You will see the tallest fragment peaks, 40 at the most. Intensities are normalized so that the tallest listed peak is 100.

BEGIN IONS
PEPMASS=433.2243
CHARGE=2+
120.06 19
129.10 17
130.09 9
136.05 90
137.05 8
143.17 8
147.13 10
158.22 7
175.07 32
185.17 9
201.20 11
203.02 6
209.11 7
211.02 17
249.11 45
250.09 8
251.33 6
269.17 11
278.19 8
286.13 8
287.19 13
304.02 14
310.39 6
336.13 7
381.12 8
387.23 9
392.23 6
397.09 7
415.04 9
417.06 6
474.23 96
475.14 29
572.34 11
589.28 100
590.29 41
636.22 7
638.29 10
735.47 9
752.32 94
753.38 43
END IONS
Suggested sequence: IYN[Deamidated]GIER, very strong, 99%
Modified residues: deamidation on N3; Calculated monoisotopic mass: 864.4341 Da; Precursor error: -0.1 ppm; Cleavages seen: 6 of 6; Observed mass: 864.434 Da
Annotated peaks: {"immonium Y": 136.05, "y1+": 175.07, "a2+": 249.11, "y2-H2O+ or y5-H2O++": 286.13, "y2-NH3+": 287.19, "y2+": 304.02, "b3+": 392.23, "y3+": 417.06, "y4+": 474.23, "y4+ isotope": 475.14, "y5+": 589.28, "y5+ isotope": 590.29, "y6+": 752.32, "y6+ isotope": 753.38}

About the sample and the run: The sample comes from Plasmodium berghei anka. Recorded for this sample: strain: ANKA. Expect fragment mass errors of up to 0.5 m/z.